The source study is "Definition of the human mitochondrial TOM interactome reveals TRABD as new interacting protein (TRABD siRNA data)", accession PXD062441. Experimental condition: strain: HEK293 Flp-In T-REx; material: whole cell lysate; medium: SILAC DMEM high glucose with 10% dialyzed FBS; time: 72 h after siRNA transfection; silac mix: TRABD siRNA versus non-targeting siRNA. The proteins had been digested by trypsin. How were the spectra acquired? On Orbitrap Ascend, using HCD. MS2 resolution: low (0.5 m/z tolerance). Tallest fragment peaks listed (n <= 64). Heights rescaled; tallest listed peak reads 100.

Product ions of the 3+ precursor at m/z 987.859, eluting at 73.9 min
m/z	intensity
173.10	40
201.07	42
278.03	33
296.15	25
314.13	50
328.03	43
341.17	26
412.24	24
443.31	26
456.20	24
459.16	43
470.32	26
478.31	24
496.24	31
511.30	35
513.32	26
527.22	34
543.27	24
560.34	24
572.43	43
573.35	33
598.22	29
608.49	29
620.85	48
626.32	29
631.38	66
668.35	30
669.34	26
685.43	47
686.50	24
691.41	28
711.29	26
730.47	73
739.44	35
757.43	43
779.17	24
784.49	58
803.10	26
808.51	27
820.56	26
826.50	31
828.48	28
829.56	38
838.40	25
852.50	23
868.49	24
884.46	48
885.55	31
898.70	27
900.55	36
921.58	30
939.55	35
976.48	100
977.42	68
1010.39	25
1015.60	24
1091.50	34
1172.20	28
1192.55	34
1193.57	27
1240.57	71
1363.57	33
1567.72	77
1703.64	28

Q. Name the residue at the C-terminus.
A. K = lysine.

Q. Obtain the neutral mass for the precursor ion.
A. The expression (m/z − 1.00728) × 3 evaluates to 2960.555 Da.

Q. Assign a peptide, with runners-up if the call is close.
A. TVLLSLQALLAAAEPDDPQDAVVANQYK(+8), probability 99%

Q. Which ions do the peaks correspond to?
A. 173.10 (a2), 201.07 (b2), 296.15 (b3-H2O), 314.13 (b3), 470.32 (b9(2+)), 496.24 (b5-H2O), 543.27 (y4-NH3), 560.34 (y4), 572.43 (y10(2+)), 620.85 (y11(2+)), 631.38 (y5), 730.47 (y6), 784.49 (y14(2+)), 808.51 (b8-H2O), 826.50 (b8), 829.56 (y7), 852.50 (b17-H2O(2+)), 884.46 (y16(2+)), 900.55 (y8), 921.58 (b9-H2O), 939.55 (b9), 1015.60 (y9), 1192.55 (b24-H2O(2+)), 1240.57 (y11), 1567.72 (y14)

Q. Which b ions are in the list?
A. b2, b3, b8 and b9.

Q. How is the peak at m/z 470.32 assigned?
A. It is b9(2+) at m/z 470.32: the first 9 residues (TVLLSLQAL), charge 2+.

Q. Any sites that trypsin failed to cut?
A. No, none.

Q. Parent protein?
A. Ubiquitin-conjugating enzyme E2 K (UBE2K, P61086), residues 108 to 135.